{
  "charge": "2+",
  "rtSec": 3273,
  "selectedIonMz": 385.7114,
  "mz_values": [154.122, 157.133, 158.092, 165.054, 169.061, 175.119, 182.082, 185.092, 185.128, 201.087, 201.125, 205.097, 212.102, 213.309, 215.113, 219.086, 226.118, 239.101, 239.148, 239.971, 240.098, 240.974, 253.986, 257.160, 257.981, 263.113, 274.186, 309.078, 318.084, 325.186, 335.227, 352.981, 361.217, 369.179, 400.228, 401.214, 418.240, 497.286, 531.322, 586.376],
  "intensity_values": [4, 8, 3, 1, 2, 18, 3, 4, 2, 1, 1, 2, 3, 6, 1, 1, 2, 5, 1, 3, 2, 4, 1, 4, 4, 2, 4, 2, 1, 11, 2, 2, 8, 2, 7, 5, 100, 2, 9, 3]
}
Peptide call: [Gln->pyro-Glu]-QGAIGSVR - 99%
Mods: cyclisation to pyroglutamate on the N-terminus; Chemical formula: C32H55N11O11; Theoretical neutral mass: 769.4083 Da; Bond coverage: 6 of 7; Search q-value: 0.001; Protein: Protein-serine/threonine kinase (CHLRE_05g241750v5, A8I520); Position in protein: 30-37; Organism: Chlamydomonas reinhardtii; Order not shown by the fragments: Q1-G2
Peak identities:
157.133  int AI-CO
158.092  y1-NH3
169.061  b2
175.119  y1
185.128  int AI
212.102  a3
240.098  b3
257.160  y2-NH3
274.186  y2
361.217  y3
400.228  y4-H2O
401.214  y4-NH3
418.240  y4
531.322  y5

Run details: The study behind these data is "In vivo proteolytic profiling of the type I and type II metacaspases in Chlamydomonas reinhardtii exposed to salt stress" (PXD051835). This sample is of Chlamydomonas reinhardtii origin. The study maps in vivo protease substrates of the two metacaspases (type I and type II) of the green alga Chlamydomonas reinhardtii under standard conditions and salt stress. Wild type and each metacaspase mutant were differentially labelled at protein N-termini, mixed 1:1, and N-terminal peptides enriched, giving four mixed samples (two mutants by two conditions). Recorded for this sample: material: cells; extract: N-terminal peptides enriched by strong cation exchange; mix: wild type (light label) and metacaspase mutant (heavy label). Digestion of the proteins employed trypsin. These are HCD spectra acquired on Q Exactive HF.